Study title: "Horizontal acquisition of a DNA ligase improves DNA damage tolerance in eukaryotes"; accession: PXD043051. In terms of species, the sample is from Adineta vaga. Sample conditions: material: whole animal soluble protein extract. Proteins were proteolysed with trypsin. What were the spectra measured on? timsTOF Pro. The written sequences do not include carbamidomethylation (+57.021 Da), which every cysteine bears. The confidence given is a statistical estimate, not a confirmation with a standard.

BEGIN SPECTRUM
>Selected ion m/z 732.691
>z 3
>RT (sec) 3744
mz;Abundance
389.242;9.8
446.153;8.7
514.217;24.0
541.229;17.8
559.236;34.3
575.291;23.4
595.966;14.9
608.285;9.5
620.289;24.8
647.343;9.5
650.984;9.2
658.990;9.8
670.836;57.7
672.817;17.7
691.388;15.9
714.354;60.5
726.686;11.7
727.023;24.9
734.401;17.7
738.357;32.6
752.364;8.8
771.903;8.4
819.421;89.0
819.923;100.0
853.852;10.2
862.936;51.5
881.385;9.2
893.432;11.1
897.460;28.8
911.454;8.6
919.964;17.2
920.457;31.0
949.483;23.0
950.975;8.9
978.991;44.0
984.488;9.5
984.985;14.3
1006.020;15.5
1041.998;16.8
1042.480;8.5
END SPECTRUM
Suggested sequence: IDENSPLSPTNMHLEEITR, very likely, 90%
PTMs: none
Formula: C92H150N26O34S
Calculated mass: 2195.0528 Da
Intensity explained: 56%
Observed mass: 2195.051 Da
Peaks accounted for: 446.153 [int(DENS)] | 541.229 [b5-H2O] | 559.236 [b5] | 647.343 [y5] | 670.836 [y11^2+] | 714.354 [y12^2+] | 726.686 [precursor-H2O^3+] | 727.023 [precursor-NH3^3+] | 819.421 [y14^2+] | 819.923 [y14^2+ isotope] | 862.936 [y15^2+] | 911.454 [y16-NH3^2+] | 919.964 [y16^2+] | 984.488 [y17^2+] | 984.985 [y17^2+ isotope] | 1041.998 [y18^2+]